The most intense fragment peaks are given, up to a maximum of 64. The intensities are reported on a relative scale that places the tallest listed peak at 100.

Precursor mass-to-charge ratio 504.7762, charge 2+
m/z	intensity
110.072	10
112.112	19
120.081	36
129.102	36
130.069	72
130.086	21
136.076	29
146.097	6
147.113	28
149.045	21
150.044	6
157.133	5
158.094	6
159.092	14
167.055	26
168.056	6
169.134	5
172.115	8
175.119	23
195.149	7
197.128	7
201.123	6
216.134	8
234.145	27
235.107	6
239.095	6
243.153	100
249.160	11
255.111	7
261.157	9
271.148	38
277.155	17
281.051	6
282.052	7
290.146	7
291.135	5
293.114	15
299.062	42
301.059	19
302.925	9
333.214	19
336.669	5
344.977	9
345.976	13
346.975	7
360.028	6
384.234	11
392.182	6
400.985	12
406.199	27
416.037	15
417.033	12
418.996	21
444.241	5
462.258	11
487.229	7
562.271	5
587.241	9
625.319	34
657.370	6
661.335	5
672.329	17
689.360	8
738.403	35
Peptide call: RNLYSDLK
Estimated probability: 0.90
Close rivals: none close
Calculated mass: 1007.5400 Da
Share of listed intensity explained: 33%
Bond coverage: 4 of 7
Protein: All-trans-retinol 13,14-reductase (RETSAT, Q6NUM9)
Location: 590-597
Taxon: Homo sapiens
Measured neutral mass: 1007.538 Da
Residues the ladder does not order: R1-N2, S5-L7
Ions assigned:
110.072	10	?
112.112	19	?
120.081	36	?
129.102	36	y_1-H2O
130.069	72	?
130.086	21	y_1-NH3
136.076	29	Imm-Y
146.097	6	?
147.113	28	y_1
149.045	21	?
150.044	6	?
157.133	5	?
158.094	6	?
159.092	14	?
167.055	26	?
168.056	6	?
169.134	5	?
172.115	8	?
175.119	23	?
195.149	7	?
197.128	7	?
201.123	6	?
216.134	8	?
234.145	27	?
235.107	6	?
239.095	6	?
243.153	100	a_2
249.160	11	?
255.111	7	?
261.157	9	?
271.148	38	b_2
277.155	17	?
281.051	6	?
282.052	7	?
290.146	7	?
291.135	5	?
293.114	15	?
299.062	42	?
301.059	19	?
302.925	9	?
333.214	19	?
336.669	5	?
344.977	9	?
345.976	13	?
346.975	7	?
360.028	6	?
384.234	11	b_3
392.182	6	?
400.985	12	?
406.199	27	?
416.037	15	?
417.033	12	?
418.996	21	?
444.241	5	y_4-H2O
462.258	11	y_4
487.229	7	?
562.271	5	?
587.241	9	?
625.319	34	y_5
657.370	6	?
661.335	5	?
672.329	17	?
689.360	8	?
738.403	35	y_6

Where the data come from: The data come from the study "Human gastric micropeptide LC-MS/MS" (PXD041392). The sample was obtained from Homo sapiens. Experimental condition: extract: 3-10 kDa ultrafiltration fraction. The digest was prepared with trypsin. The instrument was Orbitrap Fusion Lumos, and the fragmentation method was HCD.